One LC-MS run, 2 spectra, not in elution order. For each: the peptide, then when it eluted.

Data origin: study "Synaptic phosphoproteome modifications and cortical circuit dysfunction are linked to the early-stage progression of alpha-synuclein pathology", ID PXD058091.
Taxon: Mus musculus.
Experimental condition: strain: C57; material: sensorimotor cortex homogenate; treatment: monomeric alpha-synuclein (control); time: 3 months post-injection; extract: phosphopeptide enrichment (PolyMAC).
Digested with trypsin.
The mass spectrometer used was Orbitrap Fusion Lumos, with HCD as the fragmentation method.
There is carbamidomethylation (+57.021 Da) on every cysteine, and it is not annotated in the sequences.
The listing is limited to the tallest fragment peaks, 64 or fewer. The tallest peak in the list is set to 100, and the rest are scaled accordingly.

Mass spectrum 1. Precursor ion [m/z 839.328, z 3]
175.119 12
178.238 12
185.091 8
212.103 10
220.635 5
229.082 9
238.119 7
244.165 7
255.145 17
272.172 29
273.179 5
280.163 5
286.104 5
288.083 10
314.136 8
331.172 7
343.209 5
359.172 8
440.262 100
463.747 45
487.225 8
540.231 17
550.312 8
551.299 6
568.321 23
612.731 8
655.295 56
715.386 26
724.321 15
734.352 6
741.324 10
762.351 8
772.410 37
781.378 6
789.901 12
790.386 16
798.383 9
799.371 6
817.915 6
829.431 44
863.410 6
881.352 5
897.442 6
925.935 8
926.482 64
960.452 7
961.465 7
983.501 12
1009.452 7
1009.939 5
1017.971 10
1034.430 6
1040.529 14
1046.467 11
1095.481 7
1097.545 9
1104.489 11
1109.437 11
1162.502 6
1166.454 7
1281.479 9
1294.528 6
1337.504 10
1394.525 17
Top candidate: [+42.0106]-ADGDS[+79.9663]GS[+79.9663]ERGGGGGGGGGPGGFQPAPR (near certain)
Fragment matches: y4 (440.262); y9 (926.482); y9++ (463.747); y8 (829.431); y7 (772.410); y2 (272.172); y6 (715.386); y5 (568.321); y2-NH3 (255.145); y11 (1040.529); y1 (175.119); y10 (983.501); DGD internal (288.083); GGP internal (212.103); y19++ (798.383); y12 (1097.545); b2 (229.082); PGGF internal (359.172); y22-H3PO4++ (925.935); y5-NH3 (551.299); y4++ (220.635); b3 (286.104); y3 (343.209)
Recorded at 35.4 min

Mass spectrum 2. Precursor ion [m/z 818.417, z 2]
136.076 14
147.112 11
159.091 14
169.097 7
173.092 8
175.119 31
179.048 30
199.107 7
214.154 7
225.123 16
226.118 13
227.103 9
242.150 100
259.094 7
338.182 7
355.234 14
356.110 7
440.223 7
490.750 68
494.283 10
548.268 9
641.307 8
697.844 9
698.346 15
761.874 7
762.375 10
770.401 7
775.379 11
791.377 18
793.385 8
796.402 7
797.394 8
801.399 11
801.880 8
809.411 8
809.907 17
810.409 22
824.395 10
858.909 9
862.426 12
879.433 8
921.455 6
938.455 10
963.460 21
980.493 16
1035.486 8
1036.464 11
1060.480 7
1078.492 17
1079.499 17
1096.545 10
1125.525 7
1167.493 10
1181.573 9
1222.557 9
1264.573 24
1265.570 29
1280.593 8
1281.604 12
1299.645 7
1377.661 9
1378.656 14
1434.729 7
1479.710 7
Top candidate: LQIWDTAGQERYR (very likely); or LQLWDTAGQERYR (long shot)
The sequence fits with Ile and with Leu.
Fragment matches, taking the likeliest candidate: b2 (242.150); y8++ (490.750); y1 (175.119); y10-NH3 isotope (1265.570); y10-NH3 (1264.573); b7-H2O (810.409); y8-NH3 (963.460); y6-NH3 (791.377); y9-NH3 isotope (1079.499); precursor-NH3++ (809.907); y9-NH3 (1078.492); b2-NH3 (225.123); y8 (980.493); y11++ isotope (698.346); immonium W (159.091); b3 (355.234); y11-NH3 isotope (1378.656); immonium Y (136.076); y7-NH3 (862.426); y10 (1281.604); y12++ isotope (762.375); y3 (494.283); y11++ (697.844); y9++ (548.268); y11-NH3 (1377.661); precursor-H2O++ (809.411); y10++ (641.307); TA internal (173.092); y7 (879.433); y12++ (761.874); y7++ (440.223); y2 (338.182); a2 (214.154); b10-NH3 (1125.525)
Recorded at 49.0 min